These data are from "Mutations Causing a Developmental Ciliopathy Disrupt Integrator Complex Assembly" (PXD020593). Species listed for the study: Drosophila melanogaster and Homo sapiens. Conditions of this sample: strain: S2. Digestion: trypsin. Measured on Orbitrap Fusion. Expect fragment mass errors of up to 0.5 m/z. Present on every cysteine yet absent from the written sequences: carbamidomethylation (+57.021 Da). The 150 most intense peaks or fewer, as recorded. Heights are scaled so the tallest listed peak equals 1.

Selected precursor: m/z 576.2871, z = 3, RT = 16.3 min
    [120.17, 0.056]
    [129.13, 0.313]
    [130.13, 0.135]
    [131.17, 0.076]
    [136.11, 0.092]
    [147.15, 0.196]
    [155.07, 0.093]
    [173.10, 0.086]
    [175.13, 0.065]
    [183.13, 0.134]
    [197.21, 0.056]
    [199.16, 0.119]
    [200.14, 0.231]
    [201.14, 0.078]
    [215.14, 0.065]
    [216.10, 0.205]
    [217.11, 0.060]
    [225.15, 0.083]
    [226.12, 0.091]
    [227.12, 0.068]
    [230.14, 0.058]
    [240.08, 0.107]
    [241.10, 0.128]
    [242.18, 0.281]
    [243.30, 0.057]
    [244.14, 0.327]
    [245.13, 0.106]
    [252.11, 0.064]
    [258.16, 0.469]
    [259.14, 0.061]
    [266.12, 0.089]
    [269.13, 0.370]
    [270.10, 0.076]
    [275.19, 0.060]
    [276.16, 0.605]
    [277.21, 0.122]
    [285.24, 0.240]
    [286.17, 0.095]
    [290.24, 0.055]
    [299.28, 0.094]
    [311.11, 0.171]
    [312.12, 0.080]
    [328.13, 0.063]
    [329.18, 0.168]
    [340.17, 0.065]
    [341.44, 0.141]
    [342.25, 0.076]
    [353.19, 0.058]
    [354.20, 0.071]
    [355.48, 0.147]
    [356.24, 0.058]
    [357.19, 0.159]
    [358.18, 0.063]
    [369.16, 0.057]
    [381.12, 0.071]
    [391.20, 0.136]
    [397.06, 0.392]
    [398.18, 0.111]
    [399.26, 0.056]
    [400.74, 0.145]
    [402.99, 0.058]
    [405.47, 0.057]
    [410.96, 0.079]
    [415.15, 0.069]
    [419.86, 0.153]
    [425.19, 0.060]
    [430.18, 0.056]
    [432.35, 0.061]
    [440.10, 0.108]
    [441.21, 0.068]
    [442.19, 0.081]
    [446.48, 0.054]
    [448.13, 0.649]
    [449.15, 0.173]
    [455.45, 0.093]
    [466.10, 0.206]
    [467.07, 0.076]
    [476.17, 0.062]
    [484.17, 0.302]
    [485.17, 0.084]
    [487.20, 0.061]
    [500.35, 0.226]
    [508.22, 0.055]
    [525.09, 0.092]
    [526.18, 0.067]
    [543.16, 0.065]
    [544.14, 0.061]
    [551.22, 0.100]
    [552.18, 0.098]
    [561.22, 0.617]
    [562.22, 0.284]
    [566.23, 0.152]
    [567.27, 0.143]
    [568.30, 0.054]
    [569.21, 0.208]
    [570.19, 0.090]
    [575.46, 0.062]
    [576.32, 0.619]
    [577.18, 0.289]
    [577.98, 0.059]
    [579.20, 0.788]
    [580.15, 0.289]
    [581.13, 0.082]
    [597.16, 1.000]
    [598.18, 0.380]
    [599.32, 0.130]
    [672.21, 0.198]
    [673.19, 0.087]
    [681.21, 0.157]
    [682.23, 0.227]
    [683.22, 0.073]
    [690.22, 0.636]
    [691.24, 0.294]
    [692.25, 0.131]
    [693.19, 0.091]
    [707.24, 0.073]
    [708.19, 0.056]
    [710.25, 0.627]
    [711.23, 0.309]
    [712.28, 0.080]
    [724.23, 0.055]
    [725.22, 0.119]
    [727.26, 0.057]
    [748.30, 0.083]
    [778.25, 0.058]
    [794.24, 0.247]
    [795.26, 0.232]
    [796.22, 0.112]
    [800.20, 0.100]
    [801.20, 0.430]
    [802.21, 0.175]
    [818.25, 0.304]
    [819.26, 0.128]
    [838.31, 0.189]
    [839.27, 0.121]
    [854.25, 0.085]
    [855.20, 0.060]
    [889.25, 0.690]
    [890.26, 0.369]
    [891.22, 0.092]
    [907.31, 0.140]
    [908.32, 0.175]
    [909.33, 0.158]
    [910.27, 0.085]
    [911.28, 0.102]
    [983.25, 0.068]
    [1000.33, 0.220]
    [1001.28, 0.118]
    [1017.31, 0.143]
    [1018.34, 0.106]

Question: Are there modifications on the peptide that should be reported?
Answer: Nope.

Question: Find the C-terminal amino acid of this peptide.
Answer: Lysine, symbol K.

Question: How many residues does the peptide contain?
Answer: 15 residues in total.

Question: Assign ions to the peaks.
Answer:
ion	m/z
y1	147.15
y2	276.16
y3	391.20
y4	448.13
y5	561.22
y6	690.22
y7	818.25
y8	889.25
y9	1017.31
b2	269.13
b3	397.06
b3 2+	199.16
b4	484.17
b5	597.16
b5 2+	299.28
b6	710.25
b7	838.31
b7 2+	419.86
y5-H2O	543.16
y6-H2O	672.21
b4-H2O	466.10
b5-H2O	579.20
a3	369.16
a5	569.21
b3 isotope	398.18
y4 isotope	449.15
b4 isotope	485.17
y5 isotope	562.22
b5 isotope	598.18
y6 isotope	691.24
b6 isotope	711.23
y7 isotope	819.26
b7 isotope	839.27
y8 isotope	890.26
y9 isotope	1018.34

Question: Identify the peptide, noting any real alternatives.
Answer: MHQSLIQAQELGDEK - 0.99

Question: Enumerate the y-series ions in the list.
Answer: y1, y2, y3, y4, y5, y6, y7, y8 and y9.

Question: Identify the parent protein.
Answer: Inhibitor of growth protein (Dmel\CG7379, Q9VEF5, Drosophila melanogaster), residues 79 to 93.

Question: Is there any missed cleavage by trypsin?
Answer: None present.

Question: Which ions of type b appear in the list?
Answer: b2, b3, b4, b5, b6 and b7.